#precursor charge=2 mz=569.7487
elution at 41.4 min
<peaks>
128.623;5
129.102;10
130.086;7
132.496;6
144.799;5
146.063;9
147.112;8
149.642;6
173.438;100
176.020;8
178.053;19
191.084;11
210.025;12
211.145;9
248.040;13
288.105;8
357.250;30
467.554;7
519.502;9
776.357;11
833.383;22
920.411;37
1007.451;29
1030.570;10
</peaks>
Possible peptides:
1. MSSGGC[Carbamidomethyl]SDPLK (0.99)
Elemental formula: C44H75N13O18S2
Intensity explained: 46%
Backbone bonds with an ion: 6 of 10
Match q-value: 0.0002
Protein match: Stabilizer of axonemal microtubules 4 (Saxo4, Q148A4)
Position in protein: 16-26
Taxon: Mus musculus
Neutral mass: 1137.483 Da
Assignments:
ion	m/z
y1-H2O+	129.102
y1-NH3+	130.086
y1+	147.112
a2+	191.084
internal PL	211.145
b3-H2O+	288.105
y3+	357.250
y7+	776.357
y8+	833.383
y9+	920.411
y10+	1007.451

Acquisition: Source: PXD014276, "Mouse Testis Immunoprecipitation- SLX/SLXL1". The sample was taken from Mus musculus. Digestion was done with trypsin. The technique used to fragment the peptides was HCD.